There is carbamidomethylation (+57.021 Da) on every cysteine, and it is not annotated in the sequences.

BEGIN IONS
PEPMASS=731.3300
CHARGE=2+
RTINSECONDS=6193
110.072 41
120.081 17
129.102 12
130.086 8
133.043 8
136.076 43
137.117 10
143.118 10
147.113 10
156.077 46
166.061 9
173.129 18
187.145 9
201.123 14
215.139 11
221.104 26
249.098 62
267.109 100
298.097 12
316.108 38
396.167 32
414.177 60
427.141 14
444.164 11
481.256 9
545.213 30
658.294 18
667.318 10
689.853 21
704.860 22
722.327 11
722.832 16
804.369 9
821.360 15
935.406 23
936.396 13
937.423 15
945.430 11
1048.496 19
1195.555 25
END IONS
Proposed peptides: {"EHFINYLTQCH": 0.99}
Precursor error: -3.6 ppm
Intensity explained: 75%
Bonds covered: 9 of 10
From protein: Immunoglobulin-binding protein 1 (IGBP1, P78318)
Taxon: Homo sapiens
Residues the ladder does not order: E1-H2
Explained peaks: 156.08 y(1), 316.11 y(2), 444.16 y(3), 545.21 y(4), 658.29 y(5), 821.36 y(6), 935.41 y(7), 1048.50 y(8), 1195.56 y(9), 267.11 b(2), 414.18 b(3), 804.37 b(6), 298.10 y(2)-18, 427.14 y(3)-17, 249.10 b(2)-18, 396.17 b(3)-18, 722.33 parent-18^2, 187.15 int LT-28, 215.14 int LT, 110.07 H immonium, 120.08 F immonium, 133.04 C(cam) immonium, 136.08 Y immonium, 722.83 parent-18^2 isotope

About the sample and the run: The specimen is from Homo sapiens. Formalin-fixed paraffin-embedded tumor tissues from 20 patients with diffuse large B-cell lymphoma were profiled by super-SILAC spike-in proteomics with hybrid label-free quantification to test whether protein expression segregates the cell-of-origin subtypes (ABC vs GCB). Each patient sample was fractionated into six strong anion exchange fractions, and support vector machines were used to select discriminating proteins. The sample: material: formalin-fixed paraffin-embedded tumor tissue; clinical group: diffuse large B-cell lymphoma; mixed: patient tumor and super-SILAC cell line standard; extract: tryptic peptides, strong anion exchange fractionation. MS2 fragmentation method: HCD.